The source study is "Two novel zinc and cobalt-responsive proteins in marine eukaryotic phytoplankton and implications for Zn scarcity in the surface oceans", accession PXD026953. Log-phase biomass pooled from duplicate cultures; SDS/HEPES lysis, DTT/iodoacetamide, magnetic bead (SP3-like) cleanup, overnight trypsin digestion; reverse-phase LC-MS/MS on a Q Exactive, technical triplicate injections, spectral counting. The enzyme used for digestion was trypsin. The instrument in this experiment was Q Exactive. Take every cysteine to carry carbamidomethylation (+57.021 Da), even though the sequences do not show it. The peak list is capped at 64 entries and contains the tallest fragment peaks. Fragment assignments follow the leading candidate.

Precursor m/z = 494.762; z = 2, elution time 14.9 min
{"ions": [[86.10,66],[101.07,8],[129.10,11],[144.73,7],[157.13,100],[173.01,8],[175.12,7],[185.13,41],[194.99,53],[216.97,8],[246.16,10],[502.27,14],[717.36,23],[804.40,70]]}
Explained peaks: 175.12 is y1, 246.16 is y2, 502.27 is y4, 717.36 is y6, 804.40 is y7, 185.13 is b2, 157.13 is a2, 86.10 is imm L/I, 101.07 is imm Q
Candidates: {"ALSSQQQAR": "99%"}
PTMs: none
Elemental formula: C39H69N15O15
Backbone bonds with an ion: 5 of 8
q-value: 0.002
Precursor neutral mass: 987.509 Da
Stretches of unproven order: A1-L2, S4-Q5